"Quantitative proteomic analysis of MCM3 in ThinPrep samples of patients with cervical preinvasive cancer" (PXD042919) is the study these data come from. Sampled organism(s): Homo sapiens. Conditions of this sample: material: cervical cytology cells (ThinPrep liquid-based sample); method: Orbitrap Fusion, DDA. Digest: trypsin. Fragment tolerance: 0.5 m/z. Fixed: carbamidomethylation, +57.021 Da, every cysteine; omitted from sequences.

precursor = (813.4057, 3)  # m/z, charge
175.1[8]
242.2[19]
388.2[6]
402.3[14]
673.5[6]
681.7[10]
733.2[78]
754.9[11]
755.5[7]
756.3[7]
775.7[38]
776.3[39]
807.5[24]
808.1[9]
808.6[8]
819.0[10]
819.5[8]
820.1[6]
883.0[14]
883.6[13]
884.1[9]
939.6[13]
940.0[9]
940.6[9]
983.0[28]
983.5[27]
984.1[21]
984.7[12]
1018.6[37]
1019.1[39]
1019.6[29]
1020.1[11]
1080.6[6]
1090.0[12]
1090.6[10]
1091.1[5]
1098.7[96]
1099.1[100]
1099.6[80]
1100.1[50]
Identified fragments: b20++ 1019.1; b19++ 983.5; precursor-H2O+++ 807.5; y4+ 402.3; y17++ 883.6; y16++ 819.5; y1+ 175.1; b7+ 673.5
Best match: ASGPEACKQESPQKLGAPEALGGR (90%)
PTMs: only the fixed ones | Precursor error: -2.7 ppm | Bond coverage: 5 of 23 | Precursor neutral mass: 2437.195 Da | Order taken from the database: A1-C7, Q9-E19, L21-G23